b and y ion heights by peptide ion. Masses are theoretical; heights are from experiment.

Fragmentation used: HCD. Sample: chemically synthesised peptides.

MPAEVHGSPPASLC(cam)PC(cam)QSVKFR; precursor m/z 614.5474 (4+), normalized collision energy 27
175.119 [3.0][y1] 229.101 [1.0][b2]
322.187 [2.0][y2] 361.668 [2.0][b7^2+]
405.184 [7.0][b8^2+] 429.180 [1.0][b4]
450.282 [1.0][y3] 453.711 [4.0][b9^2+]
461.229 [1.0][y11^3+] 502.237 [2.0][b10^2+]
511.266 [23.0][y8^2+] 517.259 [4.0][y13^3+]
528.249 [1.0][b5] 537.755 [3.0][b11^2+]
549.610 [57.0][y14^3+] 578.620 [2.0][y15^3+]
581.271 [5.0][b12^2+] 591.281 [14.0][y9^2+]
636.383 [4.0][y5] 637.814 [1.0][b13^2+]
643.314 [4.0][y17^3+] 647.823 [4.0][y10^2+]
665.308 [2.0][b6] 676.336 [4.0][y18^3+]
691.339 [9.0][y11^2+] 719.351 [3.0][y19^3+]
726.858 [8.0][y12^2+] 743.030 [15.0][y20^3+]
764.441 [3.0][y6] 766.355 [2.0][b15^2+]
775.384 [100.0][y13^2+] 809.361 [14.0][b8]
823.911 [24.0][y14^2+] 867.427 [3.0][y15^2+]
895.937 [8.0][y16^2+] 924.472 [3.0][y7]
964.467 [3.0][y17^2+] 1021.525 [24.0][y8]
1161.536 [1.0][b12] 1181.555 [3.0][y9]

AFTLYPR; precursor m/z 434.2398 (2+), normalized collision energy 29
175.119 [9.0][y1] 219.113 [21.0][b2]
272.172 [19.0][y2] 274.663 [2.0][y4^2+]
320.160 [7.0][b3] 435.235 [48.0][y3]
548.319 [38.0][y4] 649.367 [100.0][y5]
796.435 [3.0][y6]

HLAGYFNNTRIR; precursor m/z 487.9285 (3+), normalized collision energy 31
175.119 [7.0][y1] 251.150 [24.0][b2]
288.203 [2.0][y2] 379.209 [1.0][b4]
460.757 [3.0][y7^2+] 542.272 [5.0][b5]
570.799 [15.0][y9^2+] 606.318 [100.0][y10^2+]
662.860 [55.0][y11^2+] 773.438 [1.0][y6]

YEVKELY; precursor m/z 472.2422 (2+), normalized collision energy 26
182.081 [57.0][y1] 293.113 [64.0][b2]
295.165 [6.0][y2] 381.705 [2.0][b6^2+]
392.182 [5.0][b3] 424.208 [3.0][y3]
520.277 [3.0][b4] 552.303 [26.0][y4]
649.319 [16.0][b5] 651.371 [100.0][y5]
762.403 [49.0][b6] 780.414 [39.0][y6]

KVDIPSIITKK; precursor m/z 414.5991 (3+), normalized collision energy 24
147.113 [8.0][y1] 228.171 [1.0][b2]
245.173 [19.0][y4^2+] 275.208 [7.0][y2]
277.171 [8.0][b5^2+] 301.715 [13.0][y5^2+]
320.687 [5.0][b6^2+] 343.198 [5.0][b3]
376.255 [44.0][y3] 393.758 [29.0][y7^2+]
450.300 [5.0][y8^2+] 456.282 [49.0][b4]
484.295 [3.0][b9^2+] 489.340 [100.0][y4]
507.813 [9.0][y9^2+] 548.342 [3.0][b10^2+]
553.334 [2.0][b5] 557.348 [20.0][y10^2+]
602.424 [25.0][y5] 640.366 [60.0][b6]
689.456 [24.0][y6] 753.451 [28.0][b7]
786.508 [13.0][y7] 866.535 [1.0][b8]
967.582 [2.0][b9]

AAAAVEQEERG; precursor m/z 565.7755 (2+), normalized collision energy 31
143.081 [36.0][b2] 214.119 [53.0][b3]
232.140 [7.0][y2] 285.156 [40.0][b4]
361.183 [9.0][y3] 374.167 [2.0][y6^2+]
384.224 [10.0][b5] 423.701 [6.0][y7^2+]
459.220 [2.0][y8^2+] 490.226 [14.0][y4]
494.738 [5.0][y9^2+] 513.267 [2.0][b6]
618.284 [37.0][y5] 747.327 [100.0][y6]
846.395 [74.0][y7] 899.411 [2.0][b9]
917.432 [41.0][y8] 988.469 [31.0][y9]
1059.506 [2.0][y10]

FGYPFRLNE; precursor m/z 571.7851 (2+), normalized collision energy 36
148.060 [3.0][y1] 205.097 [13.0][b2]
262.103 [2.0][y2] 368.160 [1.0][b3]
388.208 [12.0][y6^2+] 531.289 [4.0][y4]
678.357 [20.0][y5] 768.383 [2.0][b6]
775.410 [100.0][y6] 938.473 [8.0][y7]
995.495 [19.0][y8]

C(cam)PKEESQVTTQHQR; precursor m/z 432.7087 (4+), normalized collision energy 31
175.119 [24.0][y1] 220.622 [12.0][y3^2+]
257.468 [4.0][y6^3+] 284.651 [4.0][y4^2+]
303.178 [36.0][y2] 322.639 [8.0][b5^2+]
335.175 [32.0][y5^2+] 366.155 [11.0][b6^2+]
385.699 [100.0][y6^2+] 405.202 [4.0][y10^3+]
430.184 [8.0][b7^2+] 435.233 [40.0][y7^2+]
440.236 [62.0][y3] 490.915 [4.0][y12^3+]
499.262 [4.0][y8^2+] 515.228 [15.0][b4]
523.266 [12.0][y13^3+] 568.295 [49.0][y4]
644.271 [17.0][b5] 669.343 [43.0][y5]
671.821 [5.0][y11^2+] 731.303 [15.0][b6]
735.868 [4.0][y12^2+] 770.390 [42.0][y6]
859.361 [14.0][b7] 869.459 [6.0][y7]

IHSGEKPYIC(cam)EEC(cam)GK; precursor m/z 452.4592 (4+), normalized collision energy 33
147.113 [27.0][y1] 204.134 [49.0][y2]
251.150 [100.0][b2] 338.182 [13.0][b3]
364.165 [82.0][y3] 375.201 [5.0][b7^2+]
391.644 [6.0][y6^2+] 395.204 [3.0][b4]
456.732 [61.0][b8^2+] 493.208 [40.0][y4]
513.274 [30.0][b9^2+] 524.246 [20.0][b5]
593.290 [6.0][b10^2+] 622.250 [38.0][y5]
652.341 [13.0][b6] 782.281 [18.0][y6]
912.457 [7.0][b8]

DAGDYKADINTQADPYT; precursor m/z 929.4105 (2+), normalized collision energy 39
120.066 [3.2][y1] 187.071 [64.5][b2]
244.093 [33.9][b3] 283.129 [67.7][y2]
359.120 [100.0][b4] 380.182 [59.7][y3]
522.183 [29.0][b5] 582.762 [4.8][b11^2+]
650.278 [24.2][b6] 721.315 [38.7][b7]
836.342 [48.4][b8] 949.426 [14.5][b9]
1063.469 [4.8][b10] 1164.517 [3.2][b11]
1478.639 [3.2][b14]

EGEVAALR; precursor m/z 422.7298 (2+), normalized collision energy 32
175.119 [19.0][y1] 187.071 [9.0][b2]
215.642 [1.0][y4^2+] 265.176 [1.0][y5^2+]
288.203 [12.0][y2] 316.114 [6.0][b3]
359.240 [40.0][y3] 430.277 [100.0][y4]
529.346 [33.0][y5] 658.388 [8.0][y6]
715.410 [8.0][y7]

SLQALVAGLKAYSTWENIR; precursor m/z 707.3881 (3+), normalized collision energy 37
175.119 [42.0][y1] 201.123 [48.0][b2]
329.182 [28.0][b3] 400.219 [19.0][b4]
402.246 [17.0][y3] 513.303 [16.0][b5]
531.289 [19.0][y4] 634.325 [17.0][y10^2+]
717.368 [25.0][y5] 754.896 [14.0][y13^2+]
804.431 [15.0][y14^2+] 818.416 [22.0][y6]
860.973 [15.0][y15^2+] 896.491 [15.0][y16^2+]
905.448 [55.0][y7] 1068.511 [61.0][y8]
1139.548 [100.0][y9] 1267.643 [41.0][y10]
1437.749 [20.0][y12] 1508.786 [17.0][y13]